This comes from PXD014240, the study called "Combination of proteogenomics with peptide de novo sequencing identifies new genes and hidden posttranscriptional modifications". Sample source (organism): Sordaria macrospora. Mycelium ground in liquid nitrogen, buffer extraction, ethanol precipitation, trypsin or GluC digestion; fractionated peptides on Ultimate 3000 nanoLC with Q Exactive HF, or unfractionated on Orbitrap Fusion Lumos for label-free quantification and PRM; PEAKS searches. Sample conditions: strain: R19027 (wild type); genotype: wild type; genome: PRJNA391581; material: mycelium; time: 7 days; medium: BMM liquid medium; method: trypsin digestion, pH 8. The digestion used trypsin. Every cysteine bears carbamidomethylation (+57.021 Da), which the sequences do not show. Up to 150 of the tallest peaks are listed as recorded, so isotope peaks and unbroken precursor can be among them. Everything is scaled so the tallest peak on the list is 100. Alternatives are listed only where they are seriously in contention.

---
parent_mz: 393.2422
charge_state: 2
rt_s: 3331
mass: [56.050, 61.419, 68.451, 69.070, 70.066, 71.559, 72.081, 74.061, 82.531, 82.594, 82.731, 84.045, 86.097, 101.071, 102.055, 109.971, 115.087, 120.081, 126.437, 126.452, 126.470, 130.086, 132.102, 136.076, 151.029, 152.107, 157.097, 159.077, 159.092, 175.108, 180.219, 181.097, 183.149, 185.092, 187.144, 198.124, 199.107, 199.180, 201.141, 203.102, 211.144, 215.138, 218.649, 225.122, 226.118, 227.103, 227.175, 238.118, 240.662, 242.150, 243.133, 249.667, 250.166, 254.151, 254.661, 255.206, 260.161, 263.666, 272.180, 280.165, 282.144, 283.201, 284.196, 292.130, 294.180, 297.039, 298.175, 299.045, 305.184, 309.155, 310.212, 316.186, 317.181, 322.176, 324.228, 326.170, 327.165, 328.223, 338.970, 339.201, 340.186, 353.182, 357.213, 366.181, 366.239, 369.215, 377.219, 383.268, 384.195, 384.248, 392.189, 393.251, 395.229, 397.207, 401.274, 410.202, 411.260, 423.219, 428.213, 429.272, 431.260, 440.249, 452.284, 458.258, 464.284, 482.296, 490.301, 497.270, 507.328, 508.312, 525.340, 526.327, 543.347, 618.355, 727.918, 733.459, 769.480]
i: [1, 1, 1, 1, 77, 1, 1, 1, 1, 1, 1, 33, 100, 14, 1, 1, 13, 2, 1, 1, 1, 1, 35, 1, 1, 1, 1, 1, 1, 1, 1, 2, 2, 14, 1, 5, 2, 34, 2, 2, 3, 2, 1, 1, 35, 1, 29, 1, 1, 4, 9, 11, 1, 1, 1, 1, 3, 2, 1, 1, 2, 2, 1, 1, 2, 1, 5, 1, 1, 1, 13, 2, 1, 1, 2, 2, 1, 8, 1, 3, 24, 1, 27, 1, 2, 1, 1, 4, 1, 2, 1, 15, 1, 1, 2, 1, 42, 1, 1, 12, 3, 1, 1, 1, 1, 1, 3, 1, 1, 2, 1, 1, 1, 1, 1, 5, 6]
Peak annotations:
ion	m/z
y1 +L	132.102
y2 +Q	260.161
y3 +P	357.213
y4 +T	458.258
b2 +IL	227.175
b3 +T	328.223
b4 +T	429.272
b5 +P	526.327
y2-H2O	242.150
y2-NH3	243.133
y3-H2O	339.201
y3-NH3	340.186
y4-H2O	440.249
b3-H2O	310.212
b4-H2O	411.260
b5-H2O	508.312
a2	199.180
a4	401.274
TT-CO internal	175.108
TP-H2O internal	181.097
TT-H2O internal	185.092
LT-CO internal	187.144
PQ-CO internal	198.124
TP internal	199.107
TT internal	203.102
LT internal	215.138
PQ internal	226.118
LTT-H2O internal	298.175
TPQ-H2O internal	309.155
LTT internal	316.186
TPQ internal	327.165
TTPQ internal	428.213
imm(P)	70.066
imm(T)	74.061
imm(Q-NH3)	84.045
imm(L/I)	86.097
imm(Q)	101.071
Proposed sequence: ILTTPQL
ID confidence: very high, 98%
PTMs: none
Elemental formula: C36H64N8O11
Theoretical neutral mass: 784.4695 Da
Precursor error: +0.5 ppm
Explained intensity: 82%
Neutral mass: 784.470 Da
Peptide ends: one end was not made by the enzyme